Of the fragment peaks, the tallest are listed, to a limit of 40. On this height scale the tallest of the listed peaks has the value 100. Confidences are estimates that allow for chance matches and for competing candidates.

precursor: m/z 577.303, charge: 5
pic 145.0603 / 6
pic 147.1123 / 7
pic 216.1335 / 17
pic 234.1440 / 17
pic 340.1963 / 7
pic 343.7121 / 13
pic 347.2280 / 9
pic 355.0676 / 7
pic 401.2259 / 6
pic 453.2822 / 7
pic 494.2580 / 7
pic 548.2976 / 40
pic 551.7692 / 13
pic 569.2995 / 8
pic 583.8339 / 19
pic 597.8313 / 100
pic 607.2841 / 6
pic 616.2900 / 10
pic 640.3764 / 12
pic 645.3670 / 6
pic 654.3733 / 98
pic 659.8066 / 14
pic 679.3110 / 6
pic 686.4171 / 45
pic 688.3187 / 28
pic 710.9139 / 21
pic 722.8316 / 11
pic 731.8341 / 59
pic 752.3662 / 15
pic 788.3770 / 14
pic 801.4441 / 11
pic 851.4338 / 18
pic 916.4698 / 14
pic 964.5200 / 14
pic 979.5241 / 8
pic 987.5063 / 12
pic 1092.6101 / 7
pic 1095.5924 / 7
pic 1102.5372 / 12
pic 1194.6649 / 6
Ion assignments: [(147.1123, "y1"), (234.1440, "y2"), (347.2280, "y3"), (686.4171, "y6"), (343.7121, "y6 2+"), (801.4441, "y7"), (401.2259, "y7 2+"), (916.4698, "y8"), (987.5063, "y9"), (494.2580, "y9 2+"), (1102.5372, "y10"), (551.7692, "y10 2+"), (616.2900, "y11 2+"), (659.8066, "y12 2+"), (688.3187, "y13 2+"), (731.8341, "y14 2+"), (788.3770, "y15 2+"), (216.1335, "b2"), (1095.5924, "b10"), (548.2976, "b10 2+"), (1194.6649, "b11"), (597.8313, "b11 2+"), (654.3733, "b12 2+"), (710.9139, "b13 2+"), (607.2841, "y11-H2O 2+"), (679.3110, "y13-H2O 2+"), (722.8316, "y14-H2O 2+"), (645.3670, "b12-H2O 2+"), (145.0603, "internal SG"), (340.1963, "internal PNK"), (453.2822, "internal PNKL")]
Peptide matches: {"SKKPARPNSEVLLSGSEDADDPNKLSK": "very strong"}
Chemical formula: C121H204N36O45 | Explained intensity: 85% | Bonds covered: 16 of 26 | Observed mass: 2881.479 Da | Residues the ladder does not order: S1-K2, K3-E10, P22-K24

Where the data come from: The sample comes from Rattus norvegicus. Conditions of this sample: material: beta cell line (insulinoma cells); extract: anti-FLAG co-immunoprecipitate, on-bead tryptic digest. The digestion used trypsin. Instrument: Q Exactive, HCD.